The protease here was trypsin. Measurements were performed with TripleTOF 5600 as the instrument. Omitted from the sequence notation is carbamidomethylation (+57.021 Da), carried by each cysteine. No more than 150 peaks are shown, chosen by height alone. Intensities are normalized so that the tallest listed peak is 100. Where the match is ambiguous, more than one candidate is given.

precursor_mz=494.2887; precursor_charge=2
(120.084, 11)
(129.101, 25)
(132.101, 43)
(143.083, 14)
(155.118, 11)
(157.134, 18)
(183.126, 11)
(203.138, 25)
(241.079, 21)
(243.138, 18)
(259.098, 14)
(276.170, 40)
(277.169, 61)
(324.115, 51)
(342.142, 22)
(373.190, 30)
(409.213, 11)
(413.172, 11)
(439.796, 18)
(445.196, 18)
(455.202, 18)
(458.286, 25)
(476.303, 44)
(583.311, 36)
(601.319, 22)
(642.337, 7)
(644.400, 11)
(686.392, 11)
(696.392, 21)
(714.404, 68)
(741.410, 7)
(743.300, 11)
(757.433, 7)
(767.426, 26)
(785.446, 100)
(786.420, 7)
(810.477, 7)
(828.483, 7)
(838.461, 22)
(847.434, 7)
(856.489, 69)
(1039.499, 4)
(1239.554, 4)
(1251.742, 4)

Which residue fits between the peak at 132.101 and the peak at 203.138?
Here the gap is 71.037, a match for alanine (A) with its residue mass of 71.037.

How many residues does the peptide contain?
Its length is 9 residues.

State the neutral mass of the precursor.
The value is 986.563 Da, the product of (m/z − 1.00728) and 2.

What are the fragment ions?
132.101 y1, 203.138 y2, 601.319 b5, 714.404 b6, 785.446 b7, 856.489 b8, 583.311 b5-H2O, 696.392 b6-H2O, 767.426 b7-H2O, 838.461 b8-H2O, 828.483 a8, 143.083 AA internal

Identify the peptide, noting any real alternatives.
KLEETIAAL
Confidence in the match: 98%

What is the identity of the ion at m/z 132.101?
m/z 132.101: y1, the last residue (L), charge 1+.

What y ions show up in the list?
y1 and y2.

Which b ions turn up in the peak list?
b5, b6, b7 and b8.

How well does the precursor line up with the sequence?
The expected m/z is 494.2897, making the error -2.0 ppm.